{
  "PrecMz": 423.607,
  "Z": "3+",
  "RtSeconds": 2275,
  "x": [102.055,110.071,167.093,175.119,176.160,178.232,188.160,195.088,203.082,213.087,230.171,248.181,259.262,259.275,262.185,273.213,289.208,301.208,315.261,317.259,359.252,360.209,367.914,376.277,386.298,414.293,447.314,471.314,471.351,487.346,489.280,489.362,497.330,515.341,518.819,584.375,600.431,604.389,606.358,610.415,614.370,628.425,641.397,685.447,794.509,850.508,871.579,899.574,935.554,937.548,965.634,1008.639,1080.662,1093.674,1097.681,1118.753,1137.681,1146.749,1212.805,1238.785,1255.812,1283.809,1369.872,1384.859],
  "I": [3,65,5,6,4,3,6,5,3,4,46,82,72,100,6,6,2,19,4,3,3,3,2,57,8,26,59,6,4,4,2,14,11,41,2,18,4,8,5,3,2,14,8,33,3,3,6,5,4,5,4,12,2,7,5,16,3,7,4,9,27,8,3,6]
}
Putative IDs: {"[TMT6plex]-AITLGHAK[TMT6plex]": 0.99}
Modified residues: a TMT 6/10/11-plex tag on the N-terminus and a TMT 6/10/11-plex tag on K8 | Chemical formula: C52[13C]8H103N13[15N]2O14 | Intensity explained: 47% | Bond coverage: 7 of 7 | Species: Bacillus subtilis | Measured neutral mass: 1267.799 Da | Order not shown by the fragments: none
Ion assignments:
m/z 110.07: imm H
m/z 167.09: GH-CO internal
m/z 195.09: GH internal
m/z 230.17: whole tag
m/z 273.21: a1
m/z 301.21: b1
m/z 359.25: y1-NH3
m/z 376.28: y1
m/z 386.30: a2
m/z 414.29: b2
m/z 447.31: y2
m/z 487.35: a3
m/z 497.33: b3-H2O
m/z 515.34: b3
m/z 584.38: y3
m/z 600.43: a4
m/z 610.42: b4-H2O
m/z 628.43: b4
m/z 641.40: y4
m/z 685.45: b5

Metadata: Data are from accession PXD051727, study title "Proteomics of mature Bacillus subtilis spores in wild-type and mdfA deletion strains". The sample derives from Bacillus subtilis PY79. The sample: strain: PY79; material: mature spores; extract: high pH reversed-phase peptide fraction; fraction: 7. Digestion was done with trypsin. Note that the instrument was Orbitrap Fusion.